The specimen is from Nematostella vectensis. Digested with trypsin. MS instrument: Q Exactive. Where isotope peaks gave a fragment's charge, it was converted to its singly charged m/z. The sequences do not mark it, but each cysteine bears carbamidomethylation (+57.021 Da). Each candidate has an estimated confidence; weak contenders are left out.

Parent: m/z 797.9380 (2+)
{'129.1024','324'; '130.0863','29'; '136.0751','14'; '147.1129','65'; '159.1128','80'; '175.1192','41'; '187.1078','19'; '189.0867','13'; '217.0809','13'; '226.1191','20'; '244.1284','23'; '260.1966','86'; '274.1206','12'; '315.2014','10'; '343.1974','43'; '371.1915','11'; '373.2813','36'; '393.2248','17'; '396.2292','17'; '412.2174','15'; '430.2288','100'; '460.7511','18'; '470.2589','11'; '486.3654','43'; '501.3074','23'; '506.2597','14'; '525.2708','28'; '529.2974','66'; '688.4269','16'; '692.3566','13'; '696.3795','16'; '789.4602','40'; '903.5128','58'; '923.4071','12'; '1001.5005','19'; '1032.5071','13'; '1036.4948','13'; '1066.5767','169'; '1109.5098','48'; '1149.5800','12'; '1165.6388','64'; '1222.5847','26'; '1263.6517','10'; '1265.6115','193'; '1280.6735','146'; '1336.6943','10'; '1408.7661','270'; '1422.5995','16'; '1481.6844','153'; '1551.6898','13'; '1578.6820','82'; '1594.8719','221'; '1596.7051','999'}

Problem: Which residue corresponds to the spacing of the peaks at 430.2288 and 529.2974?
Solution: Spacing 99.0686 -> valine (V), residue mass 99.0684.

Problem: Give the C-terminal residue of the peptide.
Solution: Lysine, symbol K.

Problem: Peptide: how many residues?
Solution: Peptide length = 14 residues.

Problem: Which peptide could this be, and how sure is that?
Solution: SVKDVYNTSDIILK (high, 99%)

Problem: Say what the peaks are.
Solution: 147.1129: y1; 260.1966: y2; 373.2813: y3; 486.3654: y4; 688.4269: y6; 903.5128: y8; 1066.5767: y9; 1165.6388: y10; 1280.6735: y11; 1408.7661: y12; 187.1078: b2; 315.2014: b3; 430.2288: b4; 529.2974: b5; 692.3566: b6; 1109.5098: b10; 1222.5847: b11; 129.1024: y1-18; 130.0863: y1-17; 1263.6517: y11-17; 696.3795: y12-17^2; 412.2174: b4-18; 159.1128: a2; 1594.8719: p; 343.1974: VKD internal; 506.2597: KDVY internal; 136.0751: immonium Y

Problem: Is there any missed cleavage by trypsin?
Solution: Cleavage did not occur after K3; the total is 1.

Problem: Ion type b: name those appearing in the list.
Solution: b2, b3, b4, b5, b6, b10 and b11.

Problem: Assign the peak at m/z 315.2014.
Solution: For m/z 315.2014, the assignment is b3: the first 3 residues (SVK), charge 1+.

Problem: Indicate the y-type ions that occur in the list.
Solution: y1, y2, y3, y4, y6, y8, y9, y10, y11 and y12.